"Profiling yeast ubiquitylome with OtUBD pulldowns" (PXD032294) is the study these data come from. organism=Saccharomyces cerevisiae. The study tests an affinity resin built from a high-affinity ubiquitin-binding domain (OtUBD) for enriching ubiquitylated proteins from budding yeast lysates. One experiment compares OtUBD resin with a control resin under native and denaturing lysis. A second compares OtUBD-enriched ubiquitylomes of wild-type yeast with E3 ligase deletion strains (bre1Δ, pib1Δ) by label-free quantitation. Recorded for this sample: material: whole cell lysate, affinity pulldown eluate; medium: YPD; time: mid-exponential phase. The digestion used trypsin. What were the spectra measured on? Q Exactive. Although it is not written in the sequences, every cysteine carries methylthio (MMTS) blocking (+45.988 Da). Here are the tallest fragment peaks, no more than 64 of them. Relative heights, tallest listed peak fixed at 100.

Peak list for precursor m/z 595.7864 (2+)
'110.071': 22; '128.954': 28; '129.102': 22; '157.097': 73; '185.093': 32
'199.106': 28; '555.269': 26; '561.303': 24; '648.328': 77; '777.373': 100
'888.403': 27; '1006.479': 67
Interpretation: SPTQESGNSGVK
Estimated probability: 0.90
Elemental formula: C47H79N15O21
Theoretical neutral mass: 1189.5575 Da
Mass error: +0.6 ppm
Matched intensity: 85%
Cleavages seen: 4 of 11
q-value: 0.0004
Species: Saccharomyces cerevisiae
Neutral mass: 1189.558 Da
Order not fixed by the main ion series: S1-P2, T3-Q4, G7-K12
Peak assignments:
561.303	y6
648.328	y7
777.373	y8
1006.479	y10
185.093	b2
129.102	y1-H2O
888.403	y9-NH3
157.097	a2
199.106	int. PT